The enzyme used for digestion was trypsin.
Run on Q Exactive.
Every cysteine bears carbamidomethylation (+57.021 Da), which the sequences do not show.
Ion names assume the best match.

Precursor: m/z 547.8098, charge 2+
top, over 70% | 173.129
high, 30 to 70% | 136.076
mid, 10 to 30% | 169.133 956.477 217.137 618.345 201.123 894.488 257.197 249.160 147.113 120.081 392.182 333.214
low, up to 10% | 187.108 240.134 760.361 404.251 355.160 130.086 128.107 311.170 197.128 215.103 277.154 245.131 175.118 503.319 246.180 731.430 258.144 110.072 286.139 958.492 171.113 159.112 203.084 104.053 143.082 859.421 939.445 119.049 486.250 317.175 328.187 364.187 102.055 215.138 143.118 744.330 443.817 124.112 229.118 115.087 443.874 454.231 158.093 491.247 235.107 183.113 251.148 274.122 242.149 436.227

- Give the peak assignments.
  * 147.113 = y1
* 246.180 = y2
* 333.214 = y3
* 404.251 = y4
* 503.319 = y5
* 618.345 = y6
* 731.430 = y7
* 894.488 = y8
* 201.123 = b2
* 364.187 = b3
* 130.086 = y1-NH3
* 183.113 = b2-H2O
* 173.129 = a2
* 143.118 = int. VA-CO
* 159.112 = int. SV-CO
* 171.113 = int. VA
* 187.108 = int. SV
* 215.103 = int. DV
* 229.118 = int. LD
* 240.134 = int. VAS-H2O
* 249.160 = int. IY-CO
* 258.144 = int. VAS
* 277.154 = int. IY
* 286.139 = int. DVA
* 328.187 = int. LDV
* 392.182 = int. YLD
* 491.247 = int. YLDV
* 136.076 = imm. Y

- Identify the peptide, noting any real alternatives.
  SIYLDVASVK
Match probability: 99%

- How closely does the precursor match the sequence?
  The mass error is +2.8 ppm, as the calculated m/z is 547.8082.

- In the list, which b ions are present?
  b2 and b3.

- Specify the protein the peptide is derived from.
  Mechanosensitive ion channel family protein (FUT82_05795, A0AAE6ISR3, Treponema phagedenis), residues 262 to 271; it is shared, with other genes numbering 1.